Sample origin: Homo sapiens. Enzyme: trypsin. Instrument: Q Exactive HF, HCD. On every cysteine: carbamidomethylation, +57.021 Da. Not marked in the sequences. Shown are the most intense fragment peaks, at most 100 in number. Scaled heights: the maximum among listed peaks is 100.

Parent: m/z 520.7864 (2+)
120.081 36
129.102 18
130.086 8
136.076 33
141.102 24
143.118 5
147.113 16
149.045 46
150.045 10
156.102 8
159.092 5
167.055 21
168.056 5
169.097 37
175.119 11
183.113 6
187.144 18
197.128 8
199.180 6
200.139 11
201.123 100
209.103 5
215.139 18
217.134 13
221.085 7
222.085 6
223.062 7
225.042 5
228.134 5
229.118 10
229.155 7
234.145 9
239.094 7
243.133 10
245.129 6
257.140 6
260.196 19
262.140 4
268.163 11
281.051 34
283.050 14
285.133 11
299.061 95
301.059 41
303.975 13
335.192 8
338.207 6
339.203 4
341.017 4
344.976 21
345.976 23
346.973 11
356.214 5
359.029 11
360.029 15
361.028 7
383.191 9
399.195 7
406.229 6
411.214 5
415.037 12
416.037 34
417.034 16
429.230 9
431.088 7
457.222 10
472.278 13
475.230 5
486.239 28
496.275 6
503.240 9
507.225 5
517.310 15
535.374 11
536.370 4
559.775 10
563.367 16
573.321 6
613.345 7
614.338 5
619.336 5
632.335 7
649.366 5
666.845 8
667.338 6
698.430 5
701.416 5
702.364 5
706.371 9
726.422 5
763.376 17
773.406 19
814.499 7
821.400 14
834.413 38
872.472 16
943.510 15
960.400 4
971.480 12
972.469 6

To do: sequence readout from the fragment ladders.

The 2+ precursor ion, m/z 520.7864, has neutral mass 1039.558 Da.

y series read C-terminus first; origin at water plus a proton (19.018):
y1 147.113: +128.095 = K
y2 260.196: +113.083 = L/I
y4 472.278: +212.082 = maybe D + P; order not shown
y5 573.321: +101.043 = T
y6 702.364: +129.043 = E
y7 773.406: +71.042 = A
y8 872.472: +99.066 = V
y9 943.510: +71.038 = A
Last y ion to whole peptide (MH+): 97.06 = P

b series from the N-terminal end, starting value H+ (1.007):
b2 169.097: +168.090 = maybe A + P; order not shown
b3 268.163: +99.066 = V
b4 339.203: +71.040 = A

Partial sequence: PAVAET<212.082>LK. Each L may be isoleucine.

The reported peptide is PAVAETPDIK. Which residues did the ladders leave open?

212.082: PD, 212.080 by calculation
Peptide mass: 1039.555 Da (calculated).

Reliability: 99%
Peaks accounted for: 129.102 (y1-H2O), 130.086 (y1-NH3), 141.102 (a2), 147.113 (y1), 169.097 (b2), 260.196 (y2), 268.163 (b3), 339.203 (b4), 472.278 (y4), 573.321 (y5), 702.364 (y6), 773.406 (y7), 872.472 (y8), 943.510 (y9)